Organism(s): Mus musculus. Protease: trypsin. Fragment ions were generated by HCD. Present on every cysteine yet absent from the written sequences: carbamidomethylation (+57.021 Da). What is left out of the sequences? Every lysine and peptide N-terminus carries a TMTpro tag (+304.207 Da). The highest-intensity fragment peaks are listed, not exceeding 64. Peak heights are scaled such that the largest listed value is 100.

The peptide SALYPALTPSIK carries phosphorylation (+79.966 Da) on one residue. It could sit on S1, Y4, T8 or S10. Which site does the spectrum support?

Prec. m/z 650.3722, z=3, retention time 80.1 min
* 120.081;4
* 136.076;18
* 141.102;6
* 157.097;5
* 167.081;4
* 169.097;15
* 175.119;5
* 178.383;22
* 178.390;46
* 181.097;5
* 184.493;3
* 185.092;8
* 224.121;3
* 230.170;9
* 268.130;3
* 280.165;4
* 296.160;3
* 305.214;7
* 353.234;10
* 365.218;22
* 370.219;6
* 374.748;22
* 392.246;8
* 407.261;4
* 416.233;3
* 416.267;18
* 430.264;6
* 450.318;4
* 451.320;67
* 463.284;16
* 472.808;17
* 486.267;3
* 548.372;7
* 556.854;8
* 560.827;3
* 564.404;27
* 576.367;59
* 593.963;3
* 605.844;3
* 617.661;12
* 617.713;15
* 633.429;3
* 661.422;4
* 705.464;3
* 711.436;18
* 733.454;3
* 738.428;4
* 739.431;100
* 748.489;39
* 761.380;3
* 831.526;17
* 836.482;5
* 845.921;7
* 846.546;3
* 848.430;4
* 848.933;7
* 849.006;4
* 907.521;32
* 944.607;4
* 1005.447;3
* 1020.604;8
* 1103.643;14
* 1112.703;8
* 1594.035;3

The position is T8, as in SALYPALT(+79.97)PSIK. Looking at y4 2+ at 374.748 and y4 at 748.489, the match is with T8, not with S10. Ion evidence (b4 at 739.431, b6 at 907.521 and b7 at 1020.604) fits T8, not Y4. With the modification on T8 there is a fit to b2 at 463.284, b3 at 576.367 and b6 at 907.521; with it on S1 there is not.

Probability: 0.99
Fragment ions: 136.076 (Y immonium) | 141.102 (internal-PA-CO) | 157.097 (internal-PS-CO) | 167.081 (internal-PS-H2O) | 169.097 (internal-PA) | 185.092 (internal-PS) | 305.214 (whole tag) | 374.748 (y4 2+) | 392.246 (b1) | 416.267 (y5-H3PO4 2+) | 451.320 (y1) | 463.284 (b2) | 472.808 (y6-H3PO4 2+) | 548.372 (a3) | 556.854 (y8-H3PO4 2+) | 564.404 (y2) | 576.367 (b3) | 605.844 (y8 2+) | 617.713 (precursor-H3PO4 3+) | 633.429 (y3-H2O) | 711.436 (a4) | 739.431 (b4) | 748.489 (y4) | 831.526 (y5-H3PO4) | 836.482 (b5) | 907.521 (b6) | 944.607 (y6-H3PO4) | 1020.604 (b7) | 1103.643 (b8-H3PO4) | 1112.703 (y8-H3PO4)